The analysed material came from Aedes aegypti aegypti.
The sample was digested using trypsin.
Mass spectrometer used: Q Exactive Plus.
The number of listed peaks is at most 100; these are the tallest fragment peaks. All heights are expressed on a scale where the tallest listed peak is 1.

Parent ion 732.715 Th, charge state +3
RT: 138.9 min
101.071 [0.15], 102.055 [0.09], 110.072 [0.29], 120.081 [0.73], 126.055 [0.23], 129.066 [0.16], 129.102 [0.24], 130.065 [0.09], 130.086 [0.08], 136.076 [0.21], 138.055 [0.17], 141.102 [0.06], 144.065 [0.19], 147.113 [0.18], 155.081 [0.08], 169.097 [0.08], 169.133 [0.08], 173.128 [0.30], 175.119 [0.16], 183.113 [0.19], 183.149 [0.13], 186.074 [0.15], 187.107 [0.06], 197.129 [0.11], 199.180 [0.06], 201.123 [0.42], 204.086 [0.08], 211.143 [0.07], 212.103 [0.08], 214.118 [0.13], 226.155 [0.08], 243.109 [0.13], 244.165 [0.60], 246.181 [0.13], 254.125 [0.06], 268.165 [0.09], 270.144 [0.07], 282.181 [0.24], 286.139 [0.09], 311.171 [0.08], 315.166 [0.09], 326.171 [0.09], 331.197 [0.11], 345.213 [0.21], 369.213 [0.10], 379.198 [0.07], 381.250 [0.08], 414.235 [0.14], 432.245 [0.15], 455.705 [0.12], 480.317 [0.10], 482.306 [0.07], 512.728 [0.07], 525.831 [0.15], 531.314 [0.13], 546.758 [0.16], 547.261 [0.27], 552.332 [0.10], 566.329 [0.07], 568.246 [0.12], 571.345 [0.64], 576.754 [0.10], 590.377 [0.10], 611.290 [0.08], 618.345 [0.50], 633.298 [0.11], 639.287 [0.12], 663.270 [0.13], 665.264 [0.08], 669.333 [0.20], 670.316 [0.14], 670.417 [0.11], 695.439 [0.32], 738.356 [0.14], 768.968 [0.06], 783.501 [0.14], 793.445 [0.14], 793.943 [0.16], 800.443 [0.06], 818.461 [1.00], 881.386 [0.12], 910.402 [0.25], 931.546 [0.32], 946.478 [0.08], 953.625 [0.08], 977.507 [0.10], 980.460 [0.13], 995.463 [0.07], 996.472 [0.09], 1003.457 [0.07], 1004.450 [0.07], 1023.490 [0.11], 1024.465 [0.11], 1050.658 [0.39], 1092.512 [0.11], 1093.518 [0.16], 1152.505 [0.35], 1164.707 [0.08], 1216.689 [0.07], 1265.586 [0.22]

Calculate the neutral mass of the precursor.
Neutral mass = 3 × (m/z − 1.00728) = 2195.123 Da.

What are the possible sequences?
GANPGFHEAVGDLLSLSVSTPK
Match confidence: firm, 99%
Alternatives: none in contention

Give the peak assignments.
y8 (818.461), imm F (120.081), y2 (244.165), y6 (618.345), b12 (1152.505), y9 (931.546), imm H (110.072), y1-H2O (129.102), b13 (1265.586), y3 (345.213), y1 (147.113), b2 (129.066), y4 (432.245), a2 (101.071), y4-H2O (414.235), y5 (531.314), b10 (980.460), b3 (243.109), b9 (881.386), internal PGFHEA (639.287), b12-NH3^2 (568.246), b13^2 (633.298), b12^2 (576.754), imm E (102.055), internal GDL (286.139), y1-NH3 (130.086), y2-H2O (226.155), y8-H2O (800.443)

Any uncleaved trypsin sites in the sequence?
Missed cleavages: none.

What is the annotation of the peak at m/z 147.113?
What appears at m/z 147.113 is y1, namely the last residue (K), charge 1+.

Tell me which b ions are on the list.
b2, b3, b9, b10, b12 and b13.